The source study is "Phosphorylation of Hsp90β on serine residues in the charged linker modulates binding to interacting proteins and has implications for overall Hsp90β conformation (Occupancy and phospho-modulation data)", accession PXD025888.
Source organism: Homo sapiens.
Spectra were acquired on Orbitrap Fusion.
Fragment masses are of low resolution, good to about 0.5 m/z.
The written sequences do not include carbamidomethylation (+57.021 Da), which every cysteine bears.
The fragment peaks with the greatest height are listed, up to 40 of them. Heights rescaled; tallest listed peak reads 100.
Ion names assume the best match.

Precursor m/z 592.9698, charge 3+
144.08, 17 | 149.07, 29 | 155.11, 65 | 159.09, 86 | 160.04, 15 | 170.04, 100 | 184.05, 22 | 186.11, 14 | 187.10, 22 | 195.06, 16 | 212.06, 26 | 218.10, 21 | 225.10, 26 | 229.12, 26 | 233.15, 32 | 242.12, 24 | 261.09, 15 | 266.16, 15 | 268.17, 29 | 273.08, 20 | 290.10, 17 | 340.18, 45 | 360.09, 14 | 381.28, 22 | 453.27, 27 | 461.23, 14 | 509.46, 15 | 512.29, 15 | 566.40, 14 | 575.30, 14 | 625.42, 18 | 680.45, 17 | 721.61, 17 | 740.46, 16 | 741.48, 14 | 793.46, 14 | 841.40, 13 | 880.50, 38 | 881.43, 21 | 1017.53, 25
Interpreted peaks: 155.11 [y1]; 340.18 [y3]; 453.27 [y4]; 566.40 [y5]; 680.45 [y6]; 793.46 [y7]; 880.50 [y8]; 1017.53 [y9]; 509.46 [y9++]; 266.16 [y2-NH3]; 290.10 [a2]; 159.09 [W immonium]; 881.43 [y8 M+1]
Leading candidate: WMEANQHSLNILGQK(+8)
Assignment confidence: 0.99
Formula: C71[13C]6H121N21[15N]2O23S
Monoisotopic mass: 1775.8868 Da
Error: +0.4 ppm
Source protein: RNA-binding protein 10 (RBM10, P98175)
Measured neutral mass: 1775.888 Da